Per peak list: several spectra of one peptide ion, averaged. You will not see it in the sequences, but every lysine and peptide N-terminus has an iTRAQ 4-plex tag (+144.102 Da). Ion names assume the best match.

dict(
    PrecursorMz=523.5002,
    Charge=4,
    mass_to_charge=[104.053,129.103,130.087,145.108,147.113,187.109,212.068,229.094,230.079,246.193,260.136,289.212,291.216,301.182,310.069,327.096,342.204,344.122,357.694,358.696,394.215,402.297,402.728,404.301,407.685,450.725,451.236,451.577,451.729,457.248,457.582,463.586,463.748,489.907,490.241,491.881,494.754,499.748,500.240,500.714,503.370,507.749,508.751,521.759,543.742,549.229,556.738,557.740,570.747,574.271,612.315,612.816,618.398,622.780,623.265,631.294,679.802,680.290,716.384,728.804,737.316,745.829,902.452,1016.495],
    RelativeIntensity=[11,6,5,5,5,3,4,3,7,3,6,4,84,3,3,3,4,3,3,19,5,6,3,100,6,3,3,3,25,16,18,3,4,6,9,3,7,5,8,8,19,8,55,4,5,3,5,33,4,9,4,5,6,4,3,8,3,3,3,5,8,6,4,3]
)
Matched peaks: y1 +K 291.216, y2 +I 404.301, y3 +V 503.370, y4 +D 618.398, b1 +D 260.136, b4^2+ +KS(ph)D 407.685, b6^2+ +AD 500.714, b7^2+ +N 557.740, b8^2+ +M 623.265, b9^2+ +N 680.290, b3-H3PO4^2+ 301.182, b4-H3PO4 716.384, b4-H3PO4^2+ 358.696, b5-H3PO4^2+ 394.215, b6-H3PO4 902.452, b6-H3PO4^2+ 451.729, b7-H3PO4 1016.495, b7-H3PO4^2+ 508.751, b7-NH3^2+ 549.229, b8-H3PO4^2+ 574.271, b9-H3PO4^2+ 631.294, b11-H3PO4^2+ 745.829, internal NN 229.094, internal DN 230.079, internal NND 344.122, imm M 104.053, intact tag 145.108
Sequence: DKS(ph)DADNMNNDVIK
How sure: 99%
Chemical formula: C74[13C]9H140N22[15N]3O33PS; Calculated mass: 2089.9717 Da; Bond coverage: 10 of 13

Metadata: Species: Plasmodium falciparum. Dissociation method: HCD.